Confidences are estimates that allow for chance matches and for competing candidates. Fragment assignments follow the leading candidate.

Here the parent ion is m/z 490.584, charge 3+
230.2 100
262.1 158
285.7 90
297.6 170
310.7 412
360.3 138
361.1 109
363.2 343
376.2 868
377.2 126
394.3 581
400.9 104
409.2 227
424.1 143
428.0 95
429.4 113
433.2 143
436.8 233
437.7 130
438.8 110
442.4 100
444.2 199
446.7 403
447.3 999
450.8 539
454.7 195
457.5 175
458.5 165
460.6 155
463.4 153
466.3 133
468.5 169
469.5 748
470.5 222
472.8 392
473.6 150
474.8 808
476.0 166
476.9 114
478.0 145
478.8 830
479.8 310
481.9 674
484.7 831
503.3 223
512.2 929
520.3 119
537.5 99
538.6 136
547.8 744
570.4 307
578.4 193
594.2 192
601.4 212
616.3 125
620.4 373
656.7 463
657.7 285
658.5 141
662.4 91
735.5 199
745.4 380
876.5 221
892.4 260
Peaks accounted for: y4++ at 363.2 | y1 at 376.2 | y1 isotope at 377.2 | y5++ at 428.0 | b5++ at 446.7 | y2 at 447.3 | precursor-H2O+++ at 484.7 | b6++ at 512.2 | b7++ at 547.8 | y3 at 578.4 | b3 at 616.3 | b4 at 745.4 | b5 at 892.4
Likeliest peptide: [+229.1629]-QEEEM[+15.9949]MAK[+229.1629] (0.55) / [+229.1629]-QEEEMM[+15.9949]AK[+229.1629] (0.40)
The site of the modification is ambiguous.
Observed mass: 1468.730 Da

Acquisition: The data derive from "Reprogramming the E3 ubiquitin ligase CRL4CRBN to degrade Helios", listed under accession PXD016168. Sample species: Homo sapiens. Experimental condition: run type: fraction series; strain: Jurkat; material: cells; health: T-cell acute lymphoblastic leukemia cell line; time: 4 hours; tmt channels: vehicle (DMSO) x3, ALV1 1 µM, ALV2 1 µM; fraction: 14. Protein digestion was performed with trypsin. For these measurements the instrument was Orbitrap Fusion Lumos and fragmentation was done by CID. Low-resolution MS/MS; allow 0.5 m/z on fragment masses.